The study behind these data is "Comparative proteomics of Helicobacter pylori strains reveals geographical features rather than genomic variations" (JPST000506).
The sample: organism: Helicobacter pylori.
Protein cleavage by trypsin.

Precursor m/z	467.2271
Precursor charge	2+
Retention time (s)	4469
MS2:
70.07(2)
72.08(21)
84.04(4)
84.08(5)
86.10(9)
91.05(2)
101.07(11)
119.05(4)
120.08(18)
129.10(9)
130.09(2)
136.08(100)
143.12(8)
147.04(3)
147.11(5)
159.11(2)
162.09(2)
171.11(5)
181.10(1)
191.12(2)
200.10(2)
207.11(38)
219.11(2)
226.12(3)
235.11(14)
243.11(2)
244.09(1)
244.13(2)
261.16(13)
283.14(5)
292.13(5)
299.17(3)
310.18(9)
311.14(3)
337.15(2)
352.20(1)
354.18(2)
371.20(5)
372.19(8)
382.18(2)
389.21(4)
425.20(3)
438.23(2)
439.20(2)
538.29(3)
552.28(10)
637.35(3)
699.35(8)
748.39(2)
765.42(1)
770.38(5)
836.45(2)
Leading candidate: YAFYQNK
Reliability: 99%
Calculated monoisotopic mass: 932.4392 Da | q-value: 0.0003 | Protein match: Fructose-1,6-bisphosphatase class 1 (fbp, Q9ZJ74) | Taxon: Helicobacter pylori | Neutral mass: 932.440 Da | Residues the ladder does not order: none
Ions assigned: 136.08 = imm(Y) | 207.11 = a2 | 120.08 = imm(F) | 235.11 = b2 | 261.16 = y2 | 101.07 = imm(Q) | 552.28 = y4 | 129.10 = y1-H2O | 699.35 = y5 | 372.19 = y3-NH3 | 770.38 = y6 | 371.20 = y3-H2O | 283.14 = int(FY-CO) | 292.13 = int(YQ) | 147.11 = y1 | 84.08 = imm(K-NH3) | 389.21 = y3 | 84.04 = imm(Q-NH3) | 311.14 = int(FY) | 243.11 = int(QN) | 244.13 = y2-NH3 | 130.09 = y1-NH3 | 219.11 = int(AF) | 382.18 = b3 | 191.12 = int(AF-CO) | 354.18 = a3